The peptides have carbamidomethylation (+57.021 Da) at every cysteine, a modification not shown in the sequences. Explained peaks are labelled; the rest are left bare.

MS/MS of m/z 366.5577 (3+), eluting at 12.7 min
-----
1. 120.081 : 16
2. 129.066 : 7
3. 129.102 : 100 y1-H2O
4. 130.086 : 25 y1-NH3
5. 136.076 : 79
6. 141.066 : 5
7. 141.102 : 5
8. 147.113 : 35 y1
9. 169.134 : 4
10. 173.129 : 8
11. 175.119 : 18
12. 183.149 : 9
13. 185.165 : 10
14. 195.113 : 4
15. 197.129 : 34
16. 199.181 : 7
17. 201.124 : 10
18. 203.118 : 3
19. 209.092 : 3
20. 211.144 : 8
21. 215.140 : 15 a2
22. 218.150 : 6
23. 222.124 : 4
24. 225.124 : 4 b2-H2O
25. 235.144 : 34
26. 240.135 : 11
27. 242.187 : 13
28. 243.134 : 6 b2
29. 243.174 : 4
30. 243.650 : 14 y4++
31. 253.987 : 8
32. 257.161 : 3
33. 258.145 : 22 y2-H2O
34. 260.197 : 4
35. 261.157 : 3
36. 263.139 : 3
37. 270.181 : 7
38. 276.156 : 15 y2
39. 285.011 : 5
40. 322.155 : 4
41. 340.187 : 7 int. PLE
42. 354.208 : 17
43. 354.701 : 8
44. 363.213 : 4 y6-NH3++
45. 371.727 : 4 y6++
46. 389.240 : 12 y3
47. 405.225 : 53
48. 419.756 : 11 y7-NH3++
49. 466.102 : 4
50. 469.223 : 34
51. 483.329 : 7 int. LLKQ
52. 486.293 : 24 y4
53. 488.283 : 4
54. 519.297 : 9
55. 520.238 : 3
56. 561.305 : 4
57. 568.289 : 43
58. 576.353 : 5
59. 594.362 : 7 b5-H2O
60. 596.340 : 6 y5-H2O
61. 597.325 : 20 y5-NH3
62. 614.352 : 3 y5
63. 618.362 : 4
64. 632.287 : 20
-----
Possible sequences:
- ELLKQPLEK, probability 0.99
Modified residues: none | Molecular formula: C50H88N12O15 | Error: +1.9 ppm | Share of listed intensity explained: 38% | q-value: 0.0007 | From protein: NACHT, LRR and PYD domains-containing protein 9 (NLRP9, Q7RTR0) | Protein positions: 28-36 | Protein's organism: Homo sapiens | Residues whose order the peaks leave open: E1-L2

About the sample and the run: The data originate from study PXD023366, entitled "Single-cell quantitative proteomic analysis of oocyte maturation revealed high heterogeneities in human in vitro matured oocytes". Sample organism: Homo sapiens. The sample: material: oocyte (single cell); time: metaphase II; treatment: in vitro maturation. The protease here was trypsin. Recorded with HCD fragmentation (instrument: Q Exactive HF).